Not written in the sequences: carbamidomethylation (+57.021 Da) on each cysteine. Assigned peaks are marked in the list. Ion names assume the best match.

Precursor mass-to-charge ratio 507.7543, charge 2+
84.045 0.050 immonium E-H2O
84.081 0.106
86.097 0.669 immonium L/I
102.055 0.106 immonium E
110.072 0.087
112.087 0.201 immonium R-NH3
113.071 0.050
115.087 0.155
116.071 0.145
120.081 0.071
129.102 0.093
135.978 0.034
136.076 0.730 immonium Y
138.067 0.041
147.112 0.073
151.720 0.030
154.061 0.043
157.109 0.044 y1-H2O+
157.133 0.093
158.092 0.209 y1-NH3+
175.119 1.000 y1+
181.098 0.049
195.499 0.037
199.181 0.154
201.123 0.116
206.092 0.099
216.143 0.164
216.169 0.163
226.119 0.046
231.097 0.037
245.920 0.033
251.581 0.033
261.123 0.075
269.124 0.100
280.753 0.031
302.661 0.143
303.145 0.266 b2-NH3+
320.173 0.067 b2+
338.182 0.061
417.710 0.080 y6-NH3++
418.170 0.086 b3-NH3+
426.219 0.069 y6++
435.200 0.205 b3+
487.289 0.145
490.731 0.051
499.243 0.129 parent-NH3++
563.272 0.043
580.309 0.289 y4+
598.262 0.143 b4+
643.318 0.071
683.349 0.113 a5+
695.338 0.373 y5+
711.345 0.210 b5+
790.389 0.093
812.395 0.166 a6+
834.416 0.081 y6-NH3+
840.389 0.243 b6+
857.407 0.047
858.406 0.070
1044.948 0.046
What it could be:
* YRDYLER [99%]
Modifications: none
Elemental formula: C45H67N13O14
Precursor mass error: +1.0 ppm
Intensity explained: 65%
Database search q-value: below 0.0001
Protein match: Hypoxanthine phosphoribosyltransferase (EmuJ_000758800, A0A068YCV1)
Residues: 74-80
Organism: Echinococcus multilocularis

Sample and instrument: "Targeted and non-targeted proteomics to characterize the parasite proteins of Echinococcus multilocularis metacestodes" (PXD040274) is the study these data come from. Sample: Echinococcus multilocularis. Experimental condition: material: metacestode vesicle tissue; method: nanoLC C18, Q Exactive, data-dependent label-free. The protein sample was treated with trypsin for digestion. Fragmentation used: HCD.